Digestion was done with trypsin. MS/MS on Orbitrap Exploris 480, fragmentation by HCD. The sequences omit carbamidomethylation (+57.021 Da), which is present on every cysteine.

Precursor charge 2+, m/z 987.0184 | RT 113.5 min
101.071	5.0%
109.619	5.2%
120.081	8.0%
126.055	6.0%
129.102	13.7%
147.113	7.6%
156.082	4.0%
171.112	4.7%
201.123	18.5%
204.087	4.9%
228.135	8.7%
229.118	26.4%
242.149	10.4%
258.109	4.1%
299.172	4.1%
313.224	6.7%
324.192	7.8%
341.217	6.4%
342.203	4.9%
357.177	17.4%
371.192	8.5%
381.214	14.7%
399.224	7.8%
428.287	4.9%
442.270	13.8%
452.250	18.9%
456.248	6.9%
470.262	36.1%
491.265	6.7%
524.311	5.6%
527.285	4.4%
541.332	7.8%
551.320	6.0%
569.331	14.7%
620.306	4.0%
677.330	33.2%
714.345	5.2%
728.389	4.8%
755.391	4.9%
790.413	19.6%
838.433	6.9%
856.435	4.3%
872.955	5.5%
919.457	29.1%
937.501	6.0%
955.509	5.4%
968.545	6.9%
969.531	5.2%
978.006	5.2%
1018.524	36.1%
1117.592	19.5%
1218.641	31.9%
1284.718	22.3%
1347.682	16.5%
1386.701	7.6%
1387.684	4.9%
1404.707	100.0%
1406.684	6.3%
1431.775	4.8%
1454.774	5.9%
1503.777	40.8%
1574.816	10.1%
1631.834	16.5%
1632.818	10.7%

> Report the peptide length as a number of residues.
The peptide is 19 residues long.

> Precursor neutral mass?
1972.022 Da, obtained as 2 × (m/z − 1.00728).

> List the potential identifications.
EVLGAVGETVVEIGENMVK
Confidence in the match: firm

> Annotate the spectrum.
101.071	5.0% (n/a)
109.619	5.2% (n/a)
120.081	8.0% (n/a)
126.055	6.0% (n/a)
129.102	13.7% (y1-H2O+)
147.113	7.6% (y1+)
156.082	4.0% (n/a)
171.112	4.7% (int(LG))
201.123	18.5% (a2+)
204.087	4.9% (n/a)
228.135	8.7% (int(GAV))
229.118	26.4% (b2+)
242.149	10.4% (int(LGA))
258.109	4.1% (n/a)
299.172	4.1% (n/a)
313.224	6.7% (n/a)
324.192	7.8% (b3-H2O+)
341.217	6.4% (int(VLGA))
342.203	4.9% (b3+)
357.177	17.4% (int(AVGE))
371.192	8.5% (n/a)
381.214	14.7% (b4-H2O+)
399.224	7.8% (b4+)
428.287	4.9% (n/a)
442.270	13.8% (n/a)
452.250	18.9% (b5-H2O+)
456.248	6.9% (n/a)
470.262	36.1% (b5+)
491.265	6.7% (y4+)
524.311	5.6% (n/a)
527.285	4.4% (n/a)
541.332	7.8% (a6+)
551.320	6.0% (b6-H2O+)
569.331	14.7% (b6+)
620.306	4.0% (y5+)
677.330	33.2% (y6+)
714.345	5.2% (n/a)
728.389	4.8% (n/a)
755.391	4.9% (b8+)
790.413	19.6% (y7+)
838.433	6.9% (b9-H2O+)
856.435	4.3% (b9+)
872.955	5.5% (y17++)
919.457	29.1% (y8+)
937.501	6.0% (b10-H2O+)
955.509	5.4% (b10+)
968.545	6.9% (n/a)
969.531	5.2% (n/a)
978.006	5.2% (p-H2O++)
1018.524	36.1% (y9+)
1117.592	19.5% (y10+)
1218.641	31.9% (y11+)
1284.718	22.3% (n/a)
1347.682	16.5% (y12+)
1386.701	7.6% (y13-H2O+)
1387.684	4.9% (y13-NH3+)
1404.707	100.0% (y13+)
1406.684	6.3% (n/a)
1431.775	4.8% (n/a)
1454.774	5.9% (n/a)
1503.777	40.8% (y14+)
1574.816	10.1% (y15+)
1631.834	16.5% (y16+)
1632.818	10.7% (n/a)